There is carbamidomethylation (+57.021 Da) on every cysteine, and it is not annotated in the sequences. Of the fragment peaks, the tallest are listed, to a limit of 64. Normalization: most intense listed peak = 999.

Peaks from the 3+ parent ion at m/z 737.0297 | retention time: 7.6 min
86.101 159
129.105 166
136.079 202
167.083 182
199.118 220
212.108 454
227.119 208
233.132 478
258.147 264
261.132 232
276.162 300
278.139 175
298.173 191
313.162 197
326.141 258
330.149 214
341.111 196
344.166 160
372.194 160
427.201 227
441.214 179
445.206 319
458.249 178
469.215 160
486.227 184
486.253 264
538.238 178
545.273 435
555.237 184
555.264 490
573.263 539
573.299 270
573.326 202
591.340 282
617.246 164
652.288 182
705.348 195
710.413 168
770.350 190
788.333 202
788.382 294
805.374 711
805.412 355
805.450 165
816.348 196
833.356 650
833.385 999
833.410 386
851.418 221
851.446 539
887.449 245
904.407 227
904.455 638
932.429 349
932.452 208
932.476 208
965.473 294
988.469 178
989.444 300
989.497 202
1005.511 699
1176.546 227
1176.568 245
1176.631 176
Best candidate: RSQNSPYVTPNNPYTTLEK
ID confidence: 99%
Modified residues: none
Precursor mass error: -6.3 ppm
Matched intensity: 45%
Species: Helicobacter pylori
Precursor neutral mass: 2208.067 Da
Interpreted peaks: b2-NH3 227.119 | y2-H2O 258.147 | y2 276.162 | b5-H2O^2+ 278.139 | internal-VTP 298.173 | internal-PNN 326.141 | b3 372.194 | a4 458.249 | b4-NH3 469.215 | b4 486.253 | a5 545.273 | b5-H2O 555.264 | b5 573.263 | y5-H2O 573.326 | y5 591.340 | b6-H2O 652.288 | internal-PYTTLE 705.348 | b7-NH3 816.348 | b7 833.385 | y7-H2O 833.410 | b15-H2O^2+ 851.418 | y7 851.446 | a8 904.455 | b8 932.452 | y8 965.473 | y10 1176.568

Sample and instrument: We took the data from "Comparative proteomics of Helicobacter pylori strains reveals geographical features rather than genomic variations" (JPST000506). enzyme=trypsin.